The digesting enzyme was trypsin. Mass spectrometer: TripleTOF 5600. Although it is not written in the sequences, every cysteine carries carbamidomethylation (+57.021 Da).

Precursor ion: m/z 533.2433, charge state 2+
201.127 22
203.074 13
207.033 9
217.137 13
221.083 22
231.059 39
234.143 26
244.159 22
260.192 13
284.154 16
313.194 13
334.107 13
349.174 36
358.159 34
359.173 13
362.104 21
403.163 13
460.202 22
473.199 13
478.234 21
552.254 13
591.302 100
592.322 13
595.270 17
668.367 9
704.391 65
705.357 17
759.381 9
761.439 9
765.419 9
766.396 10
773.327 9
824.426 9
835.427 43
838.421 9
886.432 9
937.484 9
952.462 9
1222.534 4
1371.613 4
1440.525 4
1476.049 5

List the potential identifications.
1. DDMLLEDSK (prob. 99%)

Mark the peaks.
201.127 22 n/a
203.074 13 n/a
207.033 9 n/a
217.137 13 n/a
221.083 22 n/a
231.059 39 n/a
234.143 26 y2
244.159 22 n/a
260.192 13 n/a
284.154 16 n/a
313.194 13 n/a
334.107 13 a3
349.174 36 y3
358.159 34 n/a
359.173 13 n/a
362.104 21 b3
403.163 13 n/a
460.202 22 y4-18
473.199 13 n/a
478.234 21 n/a
552.254 13 n/a
591.302 100 y5
592.322 13 n/a
595.270 17 n/a
668.367 9 n/a
704.391 65 y6
705.357 17 n/a
759.381 9 n/a
761.439 9 n/a
765.419 9 n/a
766.396 10 n/a
773.327 9 n/a
824.426 9 n/a
835.427 43 y7
838.421 9 n/a
886.432 9 n/a
937.484 9 n/a
952.462 9 n/a
1222.534 4 n/a
1371.613 4 n/a
1440.525 4 n/a
1476.049 5 n/a

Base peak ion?
m/z 591.302 is y5: the last 5 residues (LEDSK), charge 1+.